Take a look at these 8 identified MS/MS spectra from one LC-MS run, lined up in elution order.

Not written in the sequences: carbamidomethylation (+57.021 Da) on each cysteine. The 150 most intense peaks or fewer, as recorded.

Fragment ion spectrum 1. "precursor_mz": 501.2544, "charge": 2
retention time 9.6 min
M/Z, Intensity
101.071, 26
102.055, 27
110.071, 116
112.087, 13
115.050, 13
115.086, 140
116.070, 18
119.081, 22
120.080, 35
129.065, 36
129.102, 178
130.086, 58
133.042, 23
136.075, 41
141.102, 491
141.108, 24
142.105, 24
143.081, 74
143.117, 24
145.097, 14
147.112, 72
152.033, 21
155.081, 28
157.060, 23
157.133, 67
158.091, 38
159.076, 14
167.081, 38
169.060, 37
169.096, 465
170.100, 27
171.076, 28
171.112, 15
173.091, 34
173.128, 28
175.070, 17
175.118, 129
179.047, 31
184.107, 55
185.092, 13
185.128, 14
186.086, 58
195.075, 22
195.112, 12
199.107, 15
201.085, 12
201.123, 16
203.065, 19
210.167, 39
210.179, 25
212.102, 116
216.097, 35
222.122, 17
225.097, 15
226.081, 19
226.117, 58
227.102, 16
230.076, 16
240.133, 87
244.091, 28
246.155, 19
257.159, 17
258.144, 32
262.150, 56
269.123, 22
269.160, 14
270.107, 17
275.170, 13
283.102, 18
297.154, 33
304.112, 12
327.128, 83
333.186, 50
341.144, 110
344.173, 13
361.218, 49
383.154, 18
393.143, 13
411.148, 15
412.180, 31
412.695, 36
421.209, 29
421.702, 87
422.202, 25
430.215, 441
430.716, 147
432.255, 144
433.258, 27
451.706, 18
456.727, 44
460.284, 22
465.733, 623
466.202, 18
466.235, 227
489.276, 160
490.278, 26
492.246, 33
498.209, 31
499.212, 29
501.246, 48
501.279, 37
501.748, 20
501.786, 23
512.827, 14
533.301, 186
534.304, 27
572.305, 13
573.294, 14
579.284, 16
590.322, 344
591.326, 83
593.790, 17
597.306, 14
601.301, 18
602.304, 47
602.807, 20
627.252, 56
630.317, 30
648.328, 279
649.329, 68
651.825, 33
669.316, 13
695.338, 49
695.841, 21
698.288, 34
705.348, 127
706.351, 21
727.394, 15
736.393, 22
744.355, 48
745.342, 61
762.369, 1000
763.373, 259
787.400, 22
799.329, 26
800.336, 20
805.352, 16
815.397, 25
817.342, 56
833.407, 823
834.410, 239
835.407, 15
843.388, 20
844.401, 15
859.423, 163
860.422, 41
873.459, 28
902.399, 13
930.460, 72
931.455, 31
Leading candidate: APAGDTGVSAR
Certainty: 99%
Also possible: none in contention
Intensity explained: 58% | Cleavages seen: 10 of 10 | Neutral mass: 1000.494 Da | Residues whose order the peaks leave open: none
Identified fragments: AG-CO internal 101.071, imm R-NH3 112.087, AG internal 129.065, a2+ 141.102, a2+ isotope 142.105, y1-NH3+ 158.091, TG internal 159.076, b2+ 169.096, b2+ isotope 170.100, y1+ 175.118, b3-H2O+ 222.122, PAG internal 226.117, b3+ 240.133, AGD internal 244.091, y2+ 246.155, TGV internal 258.144, a4+ 269.160, b4+ 297.154, y3+ 333.186, PAGD internal 341.144, y7-H2O++ 344.173, b5+ 412.180, y4+ 432.255, y4+ isotope 433.258, y10-H2O++ 456.727, y10++ 465.733, y10++ isotope 466.235, y5+ 489.276, y5+ isotope 490.278, prec-H2O++ 492.246, PAGDTG internal 499.212, y6-NH3+ 573.294, y6+ 590.322, y6+ isotope 591.326, b8+ 669.316, y7+ 705.348, y7+ isotope 706.351, y8-H2O+ 744.355, y8-NH3+ 745.342, y8+ 762.369, y8+ isotope 763.373, y9-H2O+ 815.397, y9+ 833.407, y9+ isotope 834.410, y9+ 2nd isotope 835.407, y10+ 930.460

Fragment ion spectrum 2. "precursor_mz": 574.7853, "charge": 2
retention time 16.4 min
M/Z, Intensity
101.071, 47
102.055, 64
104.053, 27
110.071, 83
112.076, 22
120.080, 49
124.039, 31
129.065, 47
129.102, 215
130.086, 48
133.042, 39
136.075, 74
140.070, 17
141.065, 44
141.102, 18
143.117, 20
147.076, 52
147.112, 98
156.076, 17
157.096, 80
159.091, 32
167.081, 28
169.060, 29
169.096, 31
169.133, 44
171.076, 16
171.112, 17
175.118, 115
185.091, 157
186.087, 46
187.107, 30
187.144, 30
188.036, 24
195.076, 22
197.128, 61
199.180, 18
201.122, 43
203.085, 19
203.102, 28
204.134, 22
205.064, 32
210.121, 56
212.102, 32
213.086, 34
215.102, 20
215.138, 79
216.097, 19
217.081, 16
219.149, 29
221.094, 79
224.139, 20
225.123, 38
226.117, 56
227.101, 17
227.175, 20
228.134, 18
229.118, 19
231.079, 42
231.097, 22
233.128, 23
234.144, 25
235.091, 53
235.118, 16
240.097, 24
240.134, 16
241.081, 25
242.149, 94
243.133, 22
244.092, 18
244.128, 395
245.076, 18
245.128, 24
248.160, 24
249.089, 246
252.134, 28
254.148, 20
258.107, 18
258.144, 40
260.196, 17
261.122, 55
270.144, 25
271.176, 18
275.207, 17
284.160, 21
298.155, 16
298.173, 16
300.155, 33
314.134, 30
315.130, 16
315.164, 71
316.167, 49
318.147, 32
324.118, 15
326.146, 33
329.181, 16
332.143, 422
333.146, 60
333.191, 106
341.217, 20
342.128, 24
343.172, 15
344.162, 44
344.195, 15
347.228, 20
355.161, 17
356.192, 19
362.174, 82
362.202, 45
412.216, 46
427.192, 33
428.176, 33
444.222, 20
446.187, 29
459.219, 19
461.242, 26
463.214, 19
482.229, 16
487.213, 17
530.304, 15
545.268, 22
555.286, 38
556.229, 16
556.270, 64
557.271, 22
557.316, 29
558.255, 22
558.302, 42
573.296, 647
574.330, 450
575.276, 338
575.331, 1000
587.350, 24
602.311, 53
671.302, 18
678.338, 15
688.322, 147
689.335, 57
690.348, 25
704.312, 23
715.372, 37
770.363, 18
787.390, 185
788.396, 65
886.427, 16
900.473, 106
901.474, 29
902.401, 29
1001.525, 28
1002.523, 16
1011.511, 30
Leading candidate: M[+15.9949]TIVDPNNTK
Certainty: 99%
Also possible: none in contention
Intensity explained: 22% | Cleavages seen: 7 of 9 | Neutral mass: 1147.556 Da | Residues whose order the peaks leave open: D5-N7
Identified fragments: imm M 104.053, y1-H2O+ 129.102, y1-NH3+ 130.086, y1+ 147.112, b2-CH4SO+ 185.091, a2+ 221.094, b2-H2O+ 231.079, y2+ 248.160, b2+ 249.089, b3-CH4SO+ 298.173, PNN internal 326.146, b3-H2O+ 344.162, y3-H2O+ 344.195, b3+ 362.174, y3+ 362.202, PNNT internal 427.192, y4-NH3+ 459.219, b4+ 461.242, y5-H2O+ 555.286, y5-NH3+ 556.270, y5-NH3+ isotope 557.271, b5-H2O+ 558.255, y6-NH3+ 671.302, y6+ 688.322, y7-NH3+ 770.363, y7+ 787.390, y7+ isotope 788.396, y8+ 900.473, y8+ isotope 901.474, y9+ 1001.525, y9+ isotope 1002.523

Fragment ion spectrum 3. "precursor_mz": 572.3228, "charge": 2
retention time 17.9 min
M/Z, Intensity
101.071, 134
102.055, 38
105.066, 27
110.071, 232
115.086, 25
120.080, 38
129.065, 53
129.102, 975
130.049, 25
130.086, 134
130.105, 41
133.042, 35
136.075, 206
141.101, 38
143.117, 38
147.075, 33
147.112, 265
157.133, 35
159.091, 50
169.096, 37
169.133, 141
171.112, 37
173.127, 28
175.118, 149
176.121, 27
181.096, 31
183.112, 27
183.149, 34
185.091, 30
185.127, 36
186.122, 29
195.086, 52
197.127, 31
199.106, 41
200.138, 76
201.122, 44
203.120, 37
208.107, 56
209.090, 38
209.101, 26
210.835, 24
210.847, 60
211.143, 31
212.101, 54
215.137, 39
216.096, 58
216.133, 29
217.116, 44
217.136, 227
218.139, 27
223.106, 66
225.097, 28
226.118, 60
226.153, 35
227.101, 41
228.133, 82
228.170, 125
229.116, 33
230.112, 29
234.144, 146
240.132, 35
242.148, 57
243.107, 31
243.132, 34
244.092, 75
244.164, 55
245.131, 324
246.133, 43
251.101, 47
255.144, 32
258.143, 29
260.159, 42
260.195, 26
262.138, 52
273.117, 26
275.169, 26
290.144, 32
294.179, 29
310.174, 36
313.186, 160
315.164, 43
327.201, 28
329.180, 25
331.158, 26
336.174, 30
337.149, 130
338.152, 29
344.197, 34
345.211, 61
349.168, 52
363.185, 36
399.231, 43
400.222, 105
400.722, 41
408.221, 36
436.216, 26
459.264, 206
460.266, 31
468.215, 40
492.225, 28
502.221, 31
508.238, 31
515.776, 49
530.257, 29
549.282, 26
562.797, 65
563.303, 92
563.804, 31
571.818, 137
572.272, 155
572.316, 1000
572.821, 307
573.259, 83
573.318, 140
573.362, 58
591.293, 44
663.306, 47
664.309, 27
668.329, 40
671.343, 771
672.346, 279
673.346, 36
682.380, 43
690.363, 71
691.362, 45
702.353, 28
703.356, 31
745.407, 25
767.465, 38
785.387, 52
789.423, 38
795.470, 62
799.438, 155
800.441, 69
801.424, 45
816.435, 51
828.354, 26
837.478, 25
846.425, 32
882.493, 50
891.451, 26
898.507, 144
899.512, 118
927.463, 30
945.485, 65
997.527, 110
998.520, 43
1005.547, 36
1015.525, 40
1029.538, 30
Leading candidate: LERPVSLSDK
Certainty: 90%
Also possible: none in contention
Intensity explained: 30% | Cleavages seen: 8 of 9 | Neutral mass: 1142.631 Da | Residues whose order the peaks leave open: P4-V5
Identified fragments: imm E 102.055, y1-H2O+ 129.102, y1-NH3+ 130.086, y1-H2O+ isotope 130.105, y1+ 147.112, a2+ 215.137, b2+ 243.132, y2+ 262.138, y3-H2O+ 331.158, y3+ 349.168, b3+ 399.231, y9++ 515.776, y5+ 549.282, prec-H2O++ 563.303, prec-H2O++ isotope 563.804, prec++ 572.316, prec++ isotope 572.821, prec++ 2nd isotope 573.318, b6+ 682.380, y7+ 745.407, b7+ 795.470, b8+ 882.493, b9+ 997.527

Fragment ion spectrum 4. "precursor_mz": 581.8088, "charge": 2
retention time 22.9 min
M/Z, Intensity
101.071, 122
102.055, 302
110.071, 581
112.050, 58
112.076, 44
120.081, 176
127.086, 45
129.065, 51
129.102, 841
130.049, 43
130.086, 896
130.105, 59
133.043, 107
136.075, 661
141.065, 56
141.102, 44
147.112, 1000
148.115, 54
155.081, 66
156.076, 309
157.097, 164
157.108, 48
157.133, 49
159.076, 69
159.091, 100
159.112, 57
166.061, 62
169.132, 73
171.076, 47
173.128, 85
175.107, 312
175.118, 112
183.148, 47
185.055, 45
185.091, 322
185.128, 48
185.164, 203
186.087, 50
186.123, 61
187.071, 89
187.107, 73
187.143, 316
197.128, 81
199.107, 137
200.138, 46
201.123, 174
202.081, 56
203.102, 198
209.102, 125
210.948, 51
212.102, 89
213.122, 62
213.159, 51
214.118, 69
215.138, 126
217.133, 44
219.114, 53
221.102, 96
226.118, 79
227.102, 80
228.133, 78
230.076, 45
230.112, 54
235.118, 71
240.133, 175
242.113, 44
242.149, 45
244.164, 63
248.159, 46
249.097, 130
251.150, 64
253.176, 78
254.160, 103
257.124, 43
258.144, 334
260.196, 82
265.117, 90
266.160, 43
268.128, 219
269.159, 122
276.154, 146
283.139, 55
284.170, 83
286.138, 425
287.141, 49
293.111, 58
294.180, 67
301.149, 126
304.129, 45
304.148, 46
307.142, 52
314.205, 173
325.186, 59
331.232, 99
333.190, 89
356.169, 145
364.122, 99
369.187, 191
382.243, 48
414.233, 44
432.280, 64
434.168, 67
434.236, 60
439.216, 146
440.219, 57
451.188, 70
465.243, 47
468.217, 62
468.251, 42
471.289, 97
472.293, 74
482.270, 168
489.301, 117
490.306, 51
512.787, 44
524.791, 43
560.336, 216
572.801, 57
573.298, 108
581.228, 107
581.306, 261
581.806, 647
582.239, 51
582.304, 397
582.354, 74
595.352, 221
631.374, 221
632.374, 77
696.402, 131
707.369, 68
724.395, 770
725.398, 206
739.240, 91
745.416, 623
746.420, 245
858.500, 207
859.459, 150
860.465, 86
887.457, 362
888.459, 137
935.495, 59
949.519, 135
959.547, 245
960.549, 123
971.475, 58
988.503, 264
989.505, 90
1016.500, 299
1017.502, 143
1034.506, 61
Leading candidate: RPDLIEYEK
Certainty: 99%
Also possible: none in contention
Intensity explained: 42% | Cleavages seen: 7 of 8 | Neutral mass: 1161.603 Da | Residues whose order the peaks leave open: R1-P2
Identified fragments: imm E 102.055, y1-H2O+ 129.102, y1-NH3+ 130.086, y1-H2O+ isotope 130.105, imm Y 136.075, y1+ 147.112, y1+ isotope 148.115, b2+ 254.160, y2-H2O+ 258.144, y2+ 276.154, b3+ 369.187, y3+ 439.216, y3+ isotope 440.219, b4-NH3+ 465.243, b4+ 482.270, prec-H2O++ 572.801, prec-NH3++ 573.298, prec++ 581.806, prec++ isotope 582.304, b5+ 595.352, a6+ 696.402, b6-NH3+ 707.369, b6+ 724.395, b6+ isotope 725.398, a7+ 859.459, a7+ isotope 860.465, b7+ 887.457, b7+ isotope 888.459, y8-H2O+ 988.503, y8-H2O+ isotope 989.505, b8+ 1016.500, b8+ isotope 1017.502

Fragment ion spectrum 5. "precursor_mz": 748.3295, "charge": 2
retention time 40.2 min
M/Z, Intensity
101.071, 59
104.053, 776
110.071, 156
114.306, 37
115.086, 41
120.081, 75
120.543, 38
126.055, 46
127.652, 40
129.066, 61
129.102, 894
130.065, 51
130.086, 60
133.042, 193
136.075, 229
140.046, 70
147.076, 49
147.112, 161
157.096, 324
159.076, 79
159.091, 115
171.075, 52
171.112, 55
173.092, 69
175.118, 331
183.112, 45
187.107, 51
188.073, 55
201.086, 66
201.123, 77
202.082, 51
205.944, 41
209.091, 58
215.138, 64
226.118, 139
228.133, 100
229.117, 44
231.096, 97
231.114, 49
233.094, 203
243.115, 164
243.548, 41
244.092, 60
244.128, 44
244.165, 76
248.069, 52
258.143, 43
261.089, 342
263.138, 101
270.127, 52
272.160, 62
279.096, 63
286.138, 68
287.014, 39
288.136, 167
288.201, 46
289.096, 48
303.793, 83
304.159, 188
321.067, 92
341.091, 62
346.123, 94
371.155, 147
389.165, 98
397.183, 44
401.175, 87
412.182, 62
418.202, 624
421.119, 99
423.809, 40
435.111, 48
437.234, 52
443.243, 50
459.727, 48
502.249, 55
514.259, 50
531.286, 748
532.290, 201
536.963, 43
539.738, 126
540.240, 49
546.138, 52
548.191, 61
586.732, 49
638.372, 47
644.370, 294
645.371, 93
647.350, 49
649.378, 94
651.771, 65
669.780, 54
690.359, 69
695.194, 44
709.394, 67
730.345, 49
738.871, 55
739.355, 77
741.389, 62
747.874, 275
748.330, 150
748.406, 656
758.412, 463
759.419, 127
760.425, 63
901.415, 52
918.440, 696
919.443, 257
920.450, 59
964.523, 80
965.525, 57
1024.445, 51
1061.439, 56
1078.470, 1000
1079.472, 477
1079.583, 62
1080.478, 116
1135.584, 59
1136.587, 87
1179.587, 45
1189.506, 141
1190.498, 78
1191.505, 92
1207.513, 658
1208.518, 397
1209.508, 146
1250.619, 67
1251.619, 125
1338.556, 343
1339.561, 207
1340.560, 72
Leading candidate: GVMECCNLLNER with an M+1 precursor
Certainty: 99%
Also possible: none in contention
Intensity explained: 63% | Cleavages seen: 10 of 11 | Neutral mass: 1494.644 Da (M+1 peak) | Residues whose order the peaks leave open: G1-V2
Identified fragments: imm M 104.053, a2+ 129.102, imm C(cam) 133.042, b2+ 157.096, y1+ 175.118, NL internal 228.133, VM internal 231.114, ME-CO internal 233.094, NE internal 244.092, ME internal 261.089, b3-H2O+ 270.127, b3+ 288.136, y2+ 304.159, CC internal 321.067, y3-NH3+ 401.175, y3+ 418.202, MEC internal 421.119, CCN internal 435.111, y7++ 459.727, y4-NH3+ 514.259, y4+ 531.286, y4+ isotope 532.290, y8++ 539.738, y8++ isotope 540.240, CCNL internal 548.191, y5+ 644.370, y5+ isotope 645.371, y10++ 669.780, y6-NH3+ 741.389, y6+ 758.412, y6+ isotope 759.419, y6+ 2nd isotope 760.425, y7-NH3+ 901.415, y7+ 918.440, y7+ isotope 919.443, y7+ 2nd isotope 920.450, y8-NH3+ 1061.439, y8+ 1078.470, y8+ isotope 1079.472, y8+ 2nd isotope 1080.478, y9-H2O+ 1189.506, y9+ 1207.513, y9+ isotope 1208.518, y10+ 1338.556, y10+ isotope 1339.561, y10+ 2nd isotope 1340.560

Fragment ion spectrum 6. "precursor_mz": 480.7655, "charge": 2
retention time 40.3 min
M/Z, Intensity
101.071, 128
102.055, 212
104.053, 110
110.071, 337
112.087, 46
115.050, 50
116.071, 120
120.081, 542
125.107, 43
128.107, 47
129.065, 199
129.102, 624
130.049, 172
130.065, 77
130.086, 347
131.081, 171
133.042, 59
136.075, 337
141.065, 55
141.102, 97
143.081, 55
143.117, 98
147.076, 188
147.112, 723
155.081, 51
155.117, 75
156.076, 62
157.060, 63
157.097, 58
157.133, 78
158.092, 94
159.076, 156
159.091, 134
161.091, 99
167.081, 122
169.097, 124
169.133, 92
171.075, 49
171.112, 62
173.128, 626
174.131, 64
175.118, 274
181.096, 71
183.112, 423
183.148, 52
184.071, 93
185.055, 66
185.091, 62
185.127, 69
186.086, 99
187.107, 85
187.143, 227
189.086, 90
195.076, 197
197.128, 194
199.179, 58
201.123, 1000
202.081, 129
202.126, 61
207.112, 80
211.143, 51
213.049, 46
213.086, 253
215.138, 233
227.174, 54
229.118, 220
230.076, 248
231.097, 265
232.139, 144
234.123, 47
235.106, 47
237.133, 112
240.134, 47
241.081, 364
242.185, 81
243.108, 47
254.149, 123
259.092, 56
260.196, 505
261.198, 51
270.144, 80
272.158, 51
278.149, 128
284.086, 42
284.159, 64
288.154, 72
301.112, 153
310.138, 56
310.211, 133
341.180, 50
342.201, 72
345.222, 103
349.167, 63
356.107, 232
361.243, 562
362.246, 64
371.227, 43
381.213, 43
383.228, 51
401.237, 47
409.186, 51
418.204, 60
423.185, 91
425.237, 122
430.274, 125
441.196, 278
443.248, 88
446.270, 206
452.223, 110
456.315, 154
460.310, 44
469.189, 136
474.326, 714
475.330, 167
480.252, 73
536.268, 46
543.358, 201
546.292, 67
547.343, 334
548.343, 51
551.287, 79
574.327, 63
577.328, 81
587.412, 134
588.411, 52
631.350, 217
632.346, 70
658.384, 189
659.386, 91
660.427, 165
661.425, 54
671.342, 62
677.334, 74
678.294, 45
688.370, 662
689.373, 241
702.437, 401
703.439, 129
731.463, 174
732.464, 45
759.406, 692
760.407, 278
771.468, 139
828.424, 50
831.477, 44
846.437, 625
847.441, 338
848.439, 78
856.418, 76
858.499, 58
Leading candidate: EEDILTLK
Certainty: 99%
Also possible: none in contention
Intensity explained: 26% | Cleavages seen: 7 of 7 | Neutral mass: 959.516 Da | Residues whose order the peaks leave open: none
Identified fragments: a1+ 102.055, y1-H2O+ 129.102, y1-NH3+ 130.086, y1+ 147.112, a2+ 231.097, b2-H2O+ 241.081, y2-H2O+ 242.185, b2+ 259.092, y2+ 260.196, y2+ isotope 261.198, DIL internal 342.201, b3-H2O+ 356.107, y3+ 361.243, y3+ isotope 362.246, DILT internal 443.248, y4-H2O+ 456.315, b4-H2O+ 469.189, y4+ 474.326, y4+ isotope 475.330, y5+ 587.412, y5+ isotope 588.411, y6+ 702.437, y6+ isotope 703.439, y7+ 831.477

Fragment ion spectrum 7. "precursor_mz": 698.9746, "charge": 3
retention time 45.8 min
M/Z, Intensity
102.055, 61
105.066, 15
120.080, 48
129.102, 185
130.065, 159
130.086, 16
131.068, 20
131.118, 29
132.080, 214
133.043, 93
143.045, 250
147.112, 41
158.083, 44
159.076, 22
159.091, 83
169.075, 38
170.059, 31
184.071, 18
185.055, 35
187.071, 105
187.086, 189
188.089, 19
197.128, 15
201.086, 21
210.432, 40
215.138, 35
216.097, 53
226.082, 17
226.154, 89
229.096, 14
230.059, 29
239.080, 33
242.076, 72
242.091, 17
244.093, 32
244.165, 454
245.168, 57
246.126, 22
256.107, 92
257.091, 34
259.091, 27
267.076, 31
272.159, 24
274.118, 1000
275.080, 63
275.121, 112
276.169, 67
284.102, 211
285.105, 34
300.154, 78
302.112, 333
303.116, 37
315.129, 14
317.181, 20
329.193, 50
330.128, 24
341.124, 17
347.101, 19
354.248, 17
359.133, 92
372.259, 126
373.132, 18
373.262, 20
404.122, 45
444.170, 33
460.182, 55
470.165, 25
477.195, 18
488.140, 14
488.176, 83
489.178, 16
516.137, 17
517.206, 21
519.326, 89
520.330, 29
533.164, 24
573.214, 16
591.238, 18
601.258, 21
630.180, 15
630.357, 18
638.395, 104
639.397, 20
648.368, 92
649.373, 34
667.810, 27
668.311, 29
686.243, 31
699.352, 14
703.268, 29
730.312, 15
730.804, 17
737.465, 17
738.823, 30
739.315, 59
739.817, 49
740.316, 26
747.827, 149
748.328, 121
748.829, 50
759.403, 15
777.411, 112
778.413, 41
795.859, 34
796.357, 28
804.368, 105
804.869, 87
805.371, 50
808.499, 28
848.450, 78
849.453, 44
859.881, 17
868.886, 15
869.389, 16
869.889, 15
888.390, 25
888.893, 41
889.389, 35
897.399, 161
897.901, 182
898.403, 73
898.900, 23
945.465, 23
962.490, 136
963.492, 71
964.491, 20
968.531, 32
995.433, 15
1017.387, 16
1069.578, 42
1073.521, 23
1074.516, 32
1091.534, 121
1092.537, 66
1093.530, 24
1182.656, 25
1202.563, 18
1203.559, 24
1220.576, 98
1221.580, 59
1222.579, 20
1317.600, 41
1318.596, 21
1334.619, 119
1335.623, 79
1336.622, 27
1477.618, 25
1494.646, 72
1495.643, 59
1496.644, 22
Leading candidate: DWGEICNEENAEEFKPK
Certainty: 99%
Also possible: none in contention
Intensity explained: 77% | Cleavages seen: 15 of 16 | Neutral mass: 2093.902 Da | Residues whose order the peaks leave open: D1-W2
Identified fragments: imm E 102.055, imm F 120.080, y1-H2O+ 129.102, y1-NH3+ 130.086, imm C(cam) 133.043, y1+ 147.112, GE-CO internal 159.076, imm W 159.091, GE internal 187.071, AE internal 201.086, NE-CO internal 216.097, NE-H2O internal 226.082, y2-H2O+ 226.154, NE internal 244.093, y2+ 244.165, y2+ isotope 245.168, EE internal 259.091, a2+ 274.118, CN internal 275.080, a2+ isotope 275.121, FK internal 276.169, b2-H2O+ 284.102, b2-H2O+ isotope 285.105, GEI internal 300.154, b2+ 302.112, b2+ isotope 303.116, ENA internal 315.129, AEE internal 330.128, b3-H2O+ 341.124, y3-H2O+ 354.248, b3+ 359.133, y3+ 372.259, NEE internal 373.132, y3+ isotope 373.262, CNE internal 404.122, EENA internal 444.170, a4+ 460.182, b4-H2O+ 470.165, AEEF internal 477.195, b4+ 488.176, b4+ isotope 489.178, EICN internal 517.206, y4+ 519.326, y4+ isotope 520.330, CNEE internal 533.164, b5+ 601.258, y5-H2O+ 630.357, y5+ 648.368, y5+ isotope 649.373, y11++ 667.810, y11++ isotope 668.311, y12-H2O++ 738.823, y12-NH3++ 739.315, y12-NH3++ isotope 739.817, y12-NH3++ 2nd isotope 740.316, y12++ 747.827, y12++ isotope 748.328, y12++ 2nd isotope 748.829, y6-H2O+ 759.403, y6+ 777.411, y6+ isotope 778.413, y13-NH3++ 795.859, y13-NH3++ isotope 796.357, y13++ 804.368, y13++ isotope 804.869, y13++ 2nd isotope 805.371, y7+ 848.450, y7+ isotope 849.453, y14-H2O++ 859.881, y14++ 868.886, y14++ isotope 869.389, y14++ 2nd isotope 869.889, y15-H2O++ 888.390, y15-NH3++ 888.893, y15-NH3++ isotope 889.389, y15++ 897.399, y15++ isotope 897.901, y15++ 2nd isotope 898.403, y15++ 3rd isotope 898.900, y8-NH3+ 945.465, y8+ 962.490, y8+ isotope 963.492, y8+ 2nd isotope 964.491, y9-H2O+ 1073.521, y9-NH3+ 1074.516, y9+ 1091.534, y9+ isotope 1092.537, y10-H2O+ 1202.563, y10-H2O+ isotope 1203.559, y10+ 1220.576, y10+ isotope 1221.580, y10+ 2nd isotope 1222.579, y11-NH3+ 1317.600, y11-NH3+ isotope 1318.596, y11+ 1334.619, y11+ isotope 1335.623, y11+ 2nd isotope 1336.622, y12-NH3+ 1477.618, y12+ 1494.646, y12+ isotope 1495.643, y12+ 2nd isotope 1496.644

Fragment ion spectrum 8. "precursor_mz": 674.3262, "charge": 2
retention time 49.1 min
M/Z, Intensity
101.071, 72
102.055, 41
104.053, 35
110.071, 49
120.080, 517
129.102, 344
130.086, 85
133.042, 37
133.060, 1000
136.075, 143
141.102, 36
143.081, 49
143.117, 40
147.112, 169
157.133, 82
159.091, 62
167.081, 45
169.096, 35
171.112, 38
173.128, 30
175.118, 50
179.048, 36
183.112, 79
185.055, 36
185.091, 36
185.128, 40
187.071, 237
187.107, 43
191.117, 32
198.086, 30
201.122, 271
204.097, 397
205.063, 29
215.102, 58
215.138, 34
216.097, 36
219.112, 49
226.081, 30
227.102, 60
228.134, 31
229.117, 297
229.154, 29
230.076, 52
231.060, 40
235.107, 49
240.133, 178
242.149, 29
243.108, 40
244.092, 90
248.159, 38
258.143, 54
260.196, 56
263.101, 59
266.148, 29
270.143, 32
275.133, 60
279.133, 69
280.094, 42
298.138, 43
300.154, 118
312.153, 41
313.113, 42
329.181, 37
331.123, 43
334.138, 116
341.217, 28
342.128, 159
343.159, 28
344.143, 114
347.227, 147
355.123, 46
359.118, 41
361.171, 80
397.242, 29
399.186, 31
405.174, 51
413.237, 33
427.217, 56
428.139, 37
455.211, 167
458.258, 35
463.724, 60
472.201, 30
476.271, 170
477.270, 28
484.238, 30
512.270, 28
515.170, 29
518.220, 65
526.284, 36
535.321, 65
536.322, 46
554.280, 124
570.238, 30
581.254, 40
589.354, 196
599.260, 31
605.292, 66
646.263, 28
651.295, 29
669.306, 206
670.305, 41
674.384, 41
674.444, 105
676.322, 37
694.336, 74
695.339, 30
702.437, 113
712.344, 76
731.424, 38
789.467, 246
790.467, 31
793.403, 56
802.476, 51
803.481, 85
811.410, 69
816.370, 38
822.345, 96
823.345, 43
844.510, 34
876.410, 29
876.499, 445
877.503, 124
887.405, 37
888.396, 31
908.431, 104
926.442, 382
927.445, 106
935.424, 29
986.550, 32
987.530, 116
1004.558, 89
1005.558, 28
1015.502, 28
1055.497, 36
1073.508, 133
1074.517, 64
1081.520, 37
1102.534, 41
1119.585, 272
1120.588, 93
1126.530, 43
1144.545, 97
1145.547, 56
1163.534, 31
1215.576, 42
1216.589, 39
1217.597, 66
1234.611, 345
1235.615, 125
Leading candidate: EKPEDIVDFAAN
Certainty: 99%
Also possible: none in contention
Intensity explained: 38% | Cleavages seen: 9 of 11 | Neutral mass: 1346.638 Da | Residues whose order the peaks leave open: E1-K2, P3-E4
Identified fragments: a1+ 102.055, imm F 120.080, y1+ 133.060, y2-NH3+ 187.071, y2+ 204.097, b2-H2O+ 240.133, b2+ 258.143, y3+ 275.133, DFA internal 334.138, PED internal 342.128, y4-NH3+ 405.174, b8-NH3++ 455.211, b8++ 463.724, b4+ 484.238, PEDIV internal 554.280, b5-H2O+ 581.254, b5+ 599.260, PEDIVD internal 669.306, PEDIVD internal isotope 670.305, b6-H2O+ 694.336, b6-H2O+ isotope 695.339, b6+ 712.344, b7-H2O+ 793.403, b7+ 811.410, b8-H2O+ 908.431, b8+ 926.442, b8+ isotope 927.445, b9-H2O+ 1055.497, b9+ 1073.508, b9+ isotope 1074.517, b10-H2O+ 1126.530, b10+ 1144.545, b10+ isotope 1145.547, b11+ 1215.576, b11+ isotope 1216.589

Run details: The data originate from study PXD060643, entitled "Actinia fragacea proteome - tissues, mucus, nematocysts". Sample source (organism): Actinia fragacea. Sample conditions: extract: SDT buffer protein extract, trypsin digest. For digestion, trypsin was used. Instrument used: Q Exactive HF.